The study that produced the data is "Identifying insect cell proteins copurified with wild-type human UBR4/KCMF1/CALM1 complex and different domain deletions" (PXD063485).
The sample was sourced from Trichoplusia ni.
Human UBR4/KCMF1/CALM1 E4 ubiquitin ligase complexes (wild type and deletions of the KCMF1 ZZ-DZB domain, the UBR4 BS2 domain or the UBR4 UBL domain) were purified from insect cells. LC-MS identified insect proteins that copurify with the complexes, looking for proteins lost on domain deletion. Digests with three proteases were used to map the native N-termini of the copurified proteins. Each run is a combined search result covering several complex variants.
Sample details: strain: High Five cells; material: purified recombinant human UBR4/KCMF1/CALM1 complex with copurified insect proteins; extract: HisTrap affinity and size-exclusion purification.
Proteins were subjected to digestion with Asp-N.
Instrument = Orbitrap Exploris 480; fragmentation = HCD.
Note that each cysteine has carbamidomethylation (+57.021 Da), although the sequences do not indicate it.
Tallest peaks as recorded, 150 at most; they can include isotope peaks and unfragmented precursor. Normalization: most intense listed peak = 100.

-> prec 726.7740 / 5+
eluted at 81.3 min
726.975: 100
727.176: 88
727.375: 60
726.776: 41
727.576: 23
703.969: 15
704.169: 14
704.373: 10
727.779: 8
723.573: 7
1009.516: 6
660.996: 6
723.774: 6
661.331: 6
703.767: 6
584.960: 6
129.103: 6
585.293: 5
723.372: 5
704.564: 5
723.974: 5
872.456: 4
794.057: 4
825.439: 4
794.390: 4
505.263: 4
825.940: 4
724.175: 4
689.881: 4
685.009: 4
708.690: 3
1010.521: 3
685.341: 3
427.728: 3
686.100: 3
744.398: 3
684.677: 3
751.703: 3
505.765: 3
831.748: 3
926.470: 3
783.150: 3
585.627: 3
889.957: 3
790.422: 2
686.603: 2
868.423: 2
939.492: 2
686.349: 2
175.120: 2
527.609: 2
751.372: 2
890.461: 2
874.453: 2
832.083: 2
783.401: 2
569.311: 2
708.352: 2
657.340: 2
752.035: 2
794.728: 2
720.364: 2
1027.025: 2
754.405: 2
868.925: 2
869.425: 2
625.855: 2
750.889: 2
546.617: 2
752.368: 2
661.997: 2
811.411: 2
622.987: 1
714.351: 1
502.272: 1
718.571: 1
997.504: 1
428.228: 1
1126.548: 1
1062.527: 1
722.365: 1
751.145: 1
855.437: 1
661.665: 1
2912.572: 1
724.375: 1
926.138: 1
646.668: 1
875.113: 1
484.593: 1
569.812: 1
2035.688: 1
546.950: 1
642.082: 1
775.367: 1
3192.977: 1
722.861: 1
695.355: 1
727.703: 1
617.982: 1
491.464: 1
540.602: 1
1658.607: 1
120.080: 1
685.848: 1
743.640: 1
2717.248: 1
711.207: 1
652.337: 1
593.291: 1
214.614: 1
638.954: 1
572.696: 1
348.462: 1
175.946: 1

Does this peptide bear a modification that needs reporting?
Nope.

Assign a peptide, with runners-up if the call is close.
#1 DTRLRPDQRALEEGDVEAAEQLKHQLEQAQR - 99%

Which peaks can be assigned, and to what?
ion	m/z
y1	175.120
y4	502.272
y6	744.398
y7	872.456
y8	1009.516
y8++	505.263
y9++	569.311
y10++	625.855
y11++	689.881
y12++	754.405
y14++	825.439
y15++	889.957
y16++	939.492
y24+++	926.138
y28^5	652.337
y30^5	703.767
b7++	427.728
b12+++	484.593
b13+++	527.609
b14+++	546.617
b15+++	584.960
b16++	926.470
b16+++	617.982
b17+++	660.996
b18+++	684.677
b19+++	708.352
b20++	1126.548
b20+++	751.372
b21+++	794.057
b22+++	831.748
b23+++	874.453
y7-NH3	855.437
b15-NH3++	868.423
precursor-NH3^5	723.372
precursor^5	726.776
b7++ isotope	428.228
y8++ isotope	505.765
b14+++ isotope	546.950
y9++ isotope	569.812
b15+++ isotope	585.293
b15+++ 2nd isotope	585.627
b17+++ isotope	661.331
b17+++ 2nd isotope	661.665
b17+++ 3rd isotope	661.997
b18+++ isotope	685.009
b18+++ 2nd isotope	685.341
y30^5 isotope	703.969
y30^5 2nd isotope	704.169
y30^5 3rd isotope	704.373
b19+++ isotope	708.690
precursor-NH3^5 isotope	723.573
precursor-NH3^5 2nd isotope	723.774
precursor-NH3^5 3rd isotope	723.974
precursor^5 isotope	726.975
precursor^5 2nd isotope	727.176
precursor^5 3rd isotope	727.375
b20+++ isotope	751.703
b20+++ 2nd isotope	752.035
b20+++ 3rd isotope	752.368
b21+++ isotope	794.390
b21+++ 2nd isotope	794.728
y14++ isotope	825.940
b22+++ isotope	832.083
b15-NH3++ isotope	868.925
b15-NH3++ 2nd isotope	869.425
y15++ isotope	890.461
y8 isotope	1010.521